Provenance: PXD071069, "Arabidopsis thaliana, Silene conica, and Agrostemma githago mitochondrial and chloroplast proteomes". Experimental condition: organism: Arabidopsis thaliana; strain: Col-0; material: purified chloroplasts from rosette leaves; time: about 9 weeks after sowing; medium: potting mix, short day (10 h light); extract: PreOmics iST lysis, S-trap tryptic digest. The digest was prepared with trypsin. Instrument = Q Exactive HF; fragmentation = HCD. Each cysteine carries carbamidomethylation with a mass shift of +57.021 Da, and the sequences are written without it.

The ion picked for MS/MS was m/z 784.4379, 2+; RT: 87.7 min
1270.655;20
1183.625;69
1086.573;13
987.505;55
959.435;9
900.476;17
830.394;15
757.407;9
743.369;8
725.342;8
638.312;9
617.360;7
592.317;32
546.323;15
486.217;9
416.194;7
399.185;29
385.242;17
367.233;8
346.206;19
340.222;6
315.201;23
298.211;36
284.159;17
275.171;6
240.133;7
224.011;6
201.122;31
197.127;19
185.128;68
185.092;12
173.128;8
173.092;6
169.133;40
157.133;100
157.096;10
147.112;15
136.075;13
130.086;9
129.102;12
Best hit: AILSPVSDPAASIAQK (high, 99%)
PTMs: none
Calculated monoisotopic mass: 1566.8617 Da
Precursor error: -0.3 ppm
Matched intensity: 84%
Stretches of unproven order: A1-I2, D8-A10, S12-I13
Ions assigned:
m/z 129.102: y1-H2O
m/z 130.086: y1-NH3
m/z 147.112: y1
m/z 157.096: int. SP-CO
m/z 157.133: a2
m/z 169.133: int. PV-CO
m/z 173.128: int. LS-CO
m/z 185.092: int. SP
m/z 185.128: b2
m/z 197.127: int. PV
m/z 201.122: int. LS
m/z 240.133: int. PAA
m/z 275.171: y2
m/z 284.159: int. SPV
m/z 298.211: b3
m/z 346.206: y3
m/z 367.233: b4-H2O
m/z 385.242: b4
m/z 399.185: int. PVSD
m/z 546.323: y5
m/z 592.317: y12++
m/z 617.360: y6
m/z 900.476: y9
m/z 987.505: y10
m/z 1086.573: y11
m/z 1183.625: y12
m/z 1270.655: y13